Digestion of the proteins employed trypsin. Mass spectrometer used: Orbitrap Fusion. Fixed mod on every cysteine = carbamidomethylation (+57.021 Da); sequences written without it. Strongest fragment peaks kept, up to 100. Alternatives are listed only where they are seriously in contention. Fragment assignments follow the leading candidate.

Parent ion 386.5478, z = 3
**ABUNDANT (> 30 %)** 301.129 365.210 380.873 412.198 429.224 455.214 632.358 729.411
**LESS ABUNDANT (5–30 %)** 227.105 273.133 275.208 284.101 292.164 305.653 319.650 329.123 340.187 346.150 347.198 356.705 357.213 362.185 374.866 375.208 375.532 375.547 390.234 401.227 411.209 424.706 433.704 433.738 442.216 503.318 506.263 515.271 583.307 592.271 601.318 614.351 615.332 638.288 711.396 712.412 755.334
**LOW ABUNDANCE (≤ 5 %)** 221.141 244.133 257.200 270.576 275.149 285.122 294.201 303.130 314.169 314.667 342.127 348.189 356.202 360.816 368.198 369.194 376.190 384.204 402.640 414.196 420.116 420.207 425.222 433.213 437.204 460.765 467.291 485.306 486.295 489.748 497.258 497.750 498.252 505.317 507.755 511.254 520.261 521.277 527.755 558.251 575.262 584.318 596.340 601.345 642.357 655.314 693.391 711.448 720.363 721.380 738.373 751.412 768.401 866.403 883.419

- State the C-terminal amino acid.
  K, lysine.

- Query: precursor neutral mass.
  That works out to 1156.622 Da: (m/z − 1.00728) × 3.

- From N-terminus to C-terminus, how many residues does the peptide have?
  Residue count: 9.

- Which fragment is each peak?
  int YH-CO	273.13
y2	275.21
b2	292.16
int YH	301.13
b5-NH3++	319.65
int PEL	340.19
y6-H2O++	356.20
int LDK	357.21
y6++	365.21
b6-NH3++	376.19
parent-NH3+++	380.87
y3	390.23
a3	401.23
b3-H2O	411.21
b3-NH3	412.20
y7-NH3++	425.22
b3	429.22
b7-H2O++	433.21
b7-NH3++	433.70
y7++	433.74
b7++	442.22
int PELD	455.21
y4-H2O	485.31
y4-NH3	486.30
b8-H2O++	497.26
b8-NH3++	497.75
b8-NH3++ M+1	498.25
y4	503.32
b8++	506.26
y8++	515.27
int PELDK	583.31
y5-H2O	614.35
y5-NH3	615.33
y5	632.36
b5-NH3	638.29
b5	655.31
y6-H2O	711.40
y6	729.41
b6	768.40
b7-NH3	866.40
b7	883.42

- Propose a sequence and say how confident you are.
  KYHPELDKK, very strong, 99%

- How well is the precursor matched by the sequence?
  The m/z calculates to 386.5486, so the error is -2.1 ppm.

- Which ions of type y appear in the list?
  y2, y3, y4, y5, y6, y7 and y8.